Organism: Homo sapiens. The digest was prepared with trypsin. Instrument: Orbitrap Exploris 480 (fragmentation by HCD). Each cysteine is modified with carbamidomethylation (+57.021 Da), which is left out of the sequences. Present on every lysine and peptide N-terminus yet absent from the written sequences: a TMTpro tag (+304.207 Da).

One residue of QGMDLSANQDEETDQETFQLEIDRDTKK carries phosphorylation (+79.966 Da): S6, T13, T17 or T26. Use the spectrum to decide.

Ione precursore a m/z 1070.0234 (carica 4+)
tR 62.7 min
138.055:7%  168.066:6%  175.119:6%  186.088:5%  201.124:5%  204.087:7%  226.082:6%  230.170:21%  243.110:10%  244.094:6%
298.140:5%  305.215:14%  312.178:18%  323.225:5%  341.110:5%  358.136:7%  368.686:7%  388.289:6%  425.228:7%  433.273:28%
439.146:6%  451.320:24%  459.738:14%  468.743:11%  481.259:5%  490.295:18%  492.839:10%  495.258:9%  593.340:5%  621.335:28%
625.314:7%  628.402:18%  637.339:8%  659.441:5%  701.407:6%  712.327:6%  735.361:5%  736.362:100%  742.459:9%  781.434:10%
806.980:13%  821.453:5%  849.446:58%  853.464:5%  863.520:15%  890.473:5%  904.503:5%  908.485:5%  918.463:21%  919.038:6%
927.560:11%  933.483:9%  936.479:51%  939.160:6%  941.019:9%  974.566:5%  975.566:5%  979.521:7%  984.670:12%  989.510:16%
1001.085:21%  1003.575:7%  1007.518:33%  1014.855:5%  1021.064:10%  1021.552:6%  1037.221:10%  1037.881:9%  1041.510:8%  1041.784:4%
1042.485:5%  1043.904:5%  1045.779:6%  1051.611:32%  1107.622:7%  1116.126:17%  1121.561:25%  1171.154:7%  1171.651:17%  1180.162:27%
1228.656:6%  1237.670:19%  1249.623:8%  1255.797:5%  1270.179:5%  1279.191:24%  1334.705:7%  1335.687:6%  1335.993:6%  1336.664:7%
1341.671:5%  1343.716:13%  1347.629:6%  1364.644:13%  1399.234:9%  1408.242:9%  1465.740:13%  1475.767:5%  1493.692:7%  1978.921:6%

The modification is located at T13, i.e. QGMDLSANQDEET(+79.97)DQETFQLEIDRDTKK. Take y12^2+ at 1051.611, y14^2+ at 1180.162 and y15^2+ at 1237.670: this evidence fits T13 and not T17. The site that agrees with b6 at 936.479, b7 at 1007.518 and b8 at 1121.561 is T13 and not S6. There is a fit between y11^2+ at 1001.085, y12^2+ at 1051.611 and y14^2+ at 1180.162 and T13, and none between y11^2+ at 1001.085, y12^2+ at 1051.611 and y14^2+ at 1180.162 and T26.

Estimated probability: 0.98
Explained peaks: b4 (736.362) | b5 (849.446) | b6 (936.479) | b7 (1007.518) | y12^2+ (1051.611) | b1 (433.273) | b3 (621.335) | y14^2+ (1180.162) | b8 (1121.561) | y16-H3PO4^2+ (1279.191) | y1 (451.320) | b6-H2O (918.463) | y11^2+ (1001.085) | y15^2+ (1237.670) | b2 (490.295) | y5^2+ (628.402) | y14-NH3^2+ (1171.651) | y13^2+ (1116.126) | b7-H2O (989.510) | y9^2+ (863.520) | whole tag (305.215) | y8^2+ (806.980) | y17-H3PO4^2+ (1343.716) | b10 (1364.644) | y19-H3PO4^2+ (1465.740) | y3 (984.670) | y10^2+ (927.560) | y3^2+ (492.839) | internal NQ (243.110) | y7^2+ (742.459) | y18-H3PO4^2+ (1408.242) | b9 (1249.623) | b11 (1493.692) | y13-NH3^2+ (1107.622) | internal NQD (358.136) | a7 (979.521) | y14-H2O^2+ (1171.154) | internal QD (244.094) | y10-NH3^2+ (919.038) | y12^3+ (701.407) | b10-NH3 (1347.629) | a3 (593.340) | a5 (821.453) | y5 (1255.797) | internal LS (201.124) | a6 (908.485) | internal AN (186.088)